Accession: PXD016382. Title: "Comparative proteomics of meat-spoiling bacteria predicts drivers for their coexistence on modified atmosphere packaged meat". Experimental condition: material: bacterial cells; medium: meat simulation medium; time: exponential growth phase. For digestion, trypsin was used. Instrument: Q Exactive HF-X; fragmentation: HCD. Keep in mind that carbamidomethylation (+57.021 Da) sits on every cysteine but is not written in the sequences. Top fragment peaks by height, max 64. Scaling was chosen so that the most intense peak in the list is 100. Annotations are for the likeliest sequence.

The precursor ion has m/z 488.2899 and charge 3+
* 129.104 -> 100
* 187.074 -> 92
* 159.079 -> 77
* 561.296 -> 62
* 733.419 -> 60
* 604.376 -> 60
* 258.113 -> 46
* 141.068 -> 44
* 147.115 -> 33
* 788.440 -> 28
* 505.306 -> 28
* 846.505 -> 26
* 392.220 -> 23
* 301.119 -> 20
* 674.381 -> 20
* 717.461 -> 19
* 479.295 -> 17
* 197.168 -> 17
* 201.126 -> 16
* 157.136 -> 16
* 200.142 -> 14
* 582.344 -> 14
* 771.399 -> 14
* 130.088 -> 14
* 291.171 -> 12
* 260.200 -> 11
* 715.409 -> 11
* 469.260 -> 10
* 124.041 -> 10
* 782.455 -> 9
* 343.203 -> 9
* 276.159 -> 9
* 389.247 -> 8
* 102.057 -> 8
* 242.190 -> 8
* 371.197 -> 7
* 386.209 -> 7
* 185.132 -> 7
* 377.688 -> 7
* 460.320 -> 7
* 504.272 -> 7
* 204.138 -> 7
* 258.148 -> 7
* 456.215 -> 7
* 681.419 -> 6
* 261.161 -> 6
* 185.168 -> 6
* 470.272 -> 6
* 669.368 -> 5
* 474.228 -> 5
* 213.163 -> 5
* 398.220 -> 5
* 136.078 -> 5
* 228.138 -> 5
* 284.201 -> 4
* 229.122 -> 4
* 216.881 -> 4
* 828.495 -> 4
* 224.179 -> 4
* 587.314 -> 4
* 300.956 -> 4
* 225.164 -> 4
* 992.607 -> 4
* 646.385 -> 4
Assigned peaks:
147.115: y1 +K
261.161: y2 +N
398.220: y3 +H
469.260: y4 +A
582.344: y5 +I
681.419: y6 +V
992.607: y9 +PTL
229.122: b2 +DL
669.368: b6
782.455: b7 +L
129.104: y1-H2O
130.088: y1-NH3
389.247: y7-NH3^2
201.126: a2
Match: DLNKPTLVIAHNK, probability 0.90
Molecular formula: C65H111N19O19; From protein: UvrABC system protein B (uvrB, A0A1D2LJC5); Observed mass: 1461.848 Da
Probably co-isolated: KISADSIIK/2 at m/z 487.81, with b2 242.190, y2 260.200, y4 460.320, y6 646.385, b7 715.409, y7 733.419, b8 828.495, y8 846.505